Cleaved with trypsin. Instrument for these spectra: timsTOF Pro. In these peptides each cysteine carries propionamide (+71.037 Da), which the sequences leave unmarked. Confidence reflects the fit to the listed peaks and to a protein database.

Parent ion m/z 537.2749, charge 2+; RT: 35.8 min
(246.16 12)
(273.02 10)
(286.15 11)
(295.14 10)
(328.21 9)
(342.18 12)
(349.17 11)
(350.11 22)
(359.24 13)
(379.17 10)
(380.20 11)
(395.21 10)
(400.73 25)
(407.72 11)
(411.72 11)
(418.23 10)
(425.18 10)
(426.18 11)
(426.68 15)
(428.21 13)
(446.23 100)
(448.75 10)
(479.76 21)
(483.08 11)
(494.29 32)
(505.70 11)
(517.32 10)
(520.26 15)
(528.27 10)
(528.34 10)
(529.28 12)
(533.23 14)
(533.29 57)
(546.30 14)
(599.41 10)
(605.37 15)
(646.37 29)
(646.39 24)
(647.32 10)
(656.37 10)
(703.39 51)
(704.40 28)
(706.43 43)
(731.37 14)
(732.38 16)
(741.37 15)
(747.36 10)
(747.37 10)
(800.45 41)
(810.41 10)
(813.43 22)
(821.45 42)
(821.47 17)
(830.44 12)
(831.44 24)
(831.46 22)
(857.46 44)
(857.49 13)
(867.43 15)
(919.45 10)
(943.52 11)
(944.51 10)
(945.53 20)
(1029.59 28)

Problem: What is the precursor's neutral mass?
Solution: Evaluating 2 × (m/z − 1.00728) gives 1072.535 Da.

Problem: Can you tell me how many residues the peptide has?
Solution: Residues: 10.

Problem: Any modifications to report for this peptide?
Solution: No, there is none to report.

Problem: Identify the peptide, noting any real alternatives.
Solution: SEGPGLCLAR [very strong, 99%]

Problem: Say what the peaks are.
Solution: y4 (533.29) | y6 (703.39) | y8 (857.46) | y7 (800.45) | y5 (646.37) | y7^2 (400.73) | y3 (359.24) | y2 (246.16) | precursor-18^2 (528.27)

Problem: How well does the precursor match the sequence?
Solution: Taking 537.2740 as the calculated m/z, the error equals +1.6 ppm.

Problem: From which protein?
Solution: Deaminated glutathione amidase (NIT1, Q86X76), residues 286 to 295.